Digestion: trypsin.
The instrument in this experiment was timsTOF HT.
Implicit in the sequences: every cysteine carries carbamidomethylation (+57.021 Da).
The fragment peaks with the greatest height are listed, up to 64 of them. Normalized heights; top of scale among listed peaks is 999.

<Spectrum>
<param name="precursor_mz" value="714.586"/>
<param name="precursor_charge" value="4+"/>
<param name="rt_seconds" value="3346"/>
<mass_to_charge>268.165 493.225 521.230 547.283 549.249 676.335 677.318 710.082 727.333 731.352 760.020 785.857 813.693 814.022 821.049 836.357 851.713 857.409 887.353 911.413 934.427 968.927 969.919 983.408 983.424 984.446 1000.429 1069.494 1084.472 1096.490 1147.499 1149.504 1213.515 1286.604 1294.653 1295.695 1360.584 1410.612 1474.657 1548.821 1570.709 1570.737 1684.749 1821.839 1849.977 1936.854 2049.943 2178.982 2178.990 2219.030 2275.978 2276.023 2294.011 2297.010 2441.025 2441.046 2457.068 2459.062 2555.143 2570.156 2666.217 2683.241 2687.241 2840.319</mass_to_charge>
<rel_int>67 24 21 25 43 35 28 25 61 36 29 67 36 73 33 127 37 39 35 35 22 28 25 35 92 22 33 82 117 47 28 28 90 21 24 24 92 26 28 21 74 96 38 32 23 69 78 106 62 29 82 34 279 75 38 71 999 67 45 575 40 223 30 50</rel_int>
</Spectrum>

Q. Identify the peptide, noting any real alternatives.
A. ATLLYDEIDHNPLFETFCEKEDR
Reliability: firm, 99%

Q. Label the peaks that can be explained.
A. 268.165 is b3-H2O | 547.283 is y4 | 676.335 is y5 | 710.082 is p-H2O++++ | 785.857 is y12++ | 836.357 is y6 | 911.413 is y14++ | 968.927 is y15++ | 983.424 is y7 | 1084.472 is y8 | 1147.499 is y18++ | 1213.515 is y9 | 1360.584 is y10 | 1570.709 is y12 | 1684.749 is y13 | 1821.839 is y14 | 1936.854 is y15 | 2049.943 is y16 | 2178.982 is y17 | 2275.978 is y18-H2O | 2294.011 is y18 | 2457.068 is y19 | 2570.156 is y20 | 2666.217 is y21-NH3 | 2683.241 is y21